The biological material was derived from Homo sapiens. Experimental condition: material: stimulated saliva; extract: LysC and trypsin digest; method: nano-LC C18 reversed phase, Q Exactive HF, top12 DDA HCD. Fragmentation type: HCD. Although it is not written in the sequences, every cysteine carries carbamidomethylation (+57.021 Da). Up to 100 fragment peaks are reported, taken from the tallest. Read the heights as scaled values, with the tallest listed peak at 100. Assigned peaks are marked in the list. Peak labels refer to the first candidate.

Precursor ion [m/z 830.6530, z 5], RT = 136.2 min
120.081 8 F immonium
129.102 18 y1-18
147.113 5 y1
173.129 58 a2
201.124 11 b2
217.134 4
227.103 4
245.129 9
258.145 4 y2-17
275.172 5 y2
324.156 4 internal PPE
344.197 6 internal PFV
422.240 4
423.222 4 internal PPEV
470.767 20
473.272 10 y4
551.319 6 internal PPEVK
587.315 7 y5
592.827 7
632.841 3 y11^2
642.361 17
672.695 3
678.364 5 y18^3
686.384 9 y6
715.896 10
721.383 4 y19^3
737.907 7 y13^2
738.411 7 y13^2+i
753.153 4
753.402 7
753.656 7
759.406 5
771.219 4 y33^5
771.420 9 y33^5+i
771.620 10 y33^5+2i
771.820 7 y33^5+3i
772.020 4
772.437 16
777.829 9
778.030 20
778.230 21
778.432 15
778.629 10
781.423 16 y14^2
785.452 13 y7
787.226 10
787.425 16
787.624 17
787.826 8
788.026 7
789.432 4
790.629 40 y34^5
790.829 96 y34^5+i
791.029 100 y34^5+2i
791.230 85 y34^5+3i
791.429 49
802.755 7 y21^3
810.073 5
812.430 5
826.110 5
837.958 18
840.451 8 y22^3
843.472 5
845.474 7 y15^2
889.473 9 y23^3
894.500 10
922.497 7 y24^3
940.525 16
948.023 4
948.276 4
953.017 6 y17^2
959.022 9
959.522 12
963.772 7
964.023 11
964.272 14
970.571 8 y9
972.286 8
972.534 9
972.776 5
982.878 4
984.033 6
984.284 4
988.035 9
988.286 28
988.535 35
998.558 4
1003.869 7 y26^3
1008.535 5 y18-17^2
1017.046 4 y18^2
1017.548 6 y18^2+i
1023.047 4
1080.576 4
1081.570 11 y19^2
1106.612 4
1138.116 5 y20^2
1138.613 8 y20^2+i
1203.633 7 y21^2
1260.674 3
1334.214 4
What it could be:
  SIPPEVKFNKPFVFLMIEQNTKSPLFM[Oxidation]GKVVNPTQK, 99%
PTMs: oxidation on M27 | Calculated monoisotopic mass: 4148.2207 Da | Precursor error: +1.9 ppm | Share of listed intensity explained: 54% | Observed mass: 4148.229 Da | Order not shown by the fragments: S1-I2, P4-K10, P11-F12, N20-T21, P24-L25, F26-M27, G28-K29, P33-T34